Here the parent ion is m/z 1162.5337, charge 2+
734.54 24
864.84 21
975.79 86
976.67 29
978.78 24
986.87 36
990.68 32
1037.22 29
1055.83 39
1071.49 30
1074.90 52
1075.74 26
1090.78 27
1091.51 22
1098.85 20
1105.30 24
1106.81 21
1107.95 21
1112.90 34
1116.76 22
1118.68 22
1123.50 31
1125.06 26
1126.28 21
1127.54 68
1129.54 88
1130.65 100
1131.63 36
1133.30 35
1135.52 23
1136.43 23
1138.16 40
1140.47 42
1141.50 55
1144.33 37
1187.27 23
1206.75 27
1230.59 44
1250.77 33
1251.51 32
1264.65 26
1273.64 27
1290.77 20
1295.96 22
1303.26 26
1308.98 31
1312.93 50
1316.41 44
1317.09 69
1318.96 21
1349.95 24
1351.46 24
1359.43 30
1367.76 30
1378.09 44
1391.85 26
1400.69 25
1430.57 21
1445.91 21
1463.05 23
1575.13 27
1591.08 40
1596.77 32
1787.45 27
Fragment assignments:
ion	m/z
y6	734.54
y8	975.79
y9	1074.90
y11	1317.09
y12	1445.91
y13	1575.13
b11	1250.77
b12	1349.95
b13	1463.05
b14	1591.08
b9-18	990.68
y8+i	976.67
y9+i	1075.74
Top hit: ATEM(+15.99)TAEEEEIVLQM(+15.99)PDVEK [high, 90%]
Modified residues: oxidation on M4 and oxidation on M15
Molecular formula: C96H158N22O40S2
Explained intensity: 23%
Bond coverage: 7 of 19
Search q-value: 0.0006
Measured neutral mass: 2323.053 Da
Residues the ladder does not order: A1-E7, E10-I11, M15-K20

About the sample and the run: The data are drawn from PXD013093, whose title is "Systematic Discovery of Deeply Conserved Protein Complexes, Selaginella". organism=Selaginella moellendorffii. The sample: run type: fraction series; material: green tissue; extract: native protein extract, size exclusion chromatography; fraction: SEC fraction 06. Cleavage enzyme: trypsin. Which instrument? Orbitrap Fusion Lumos. Fragment masses are of low resolution, good to about 0.5 m/z.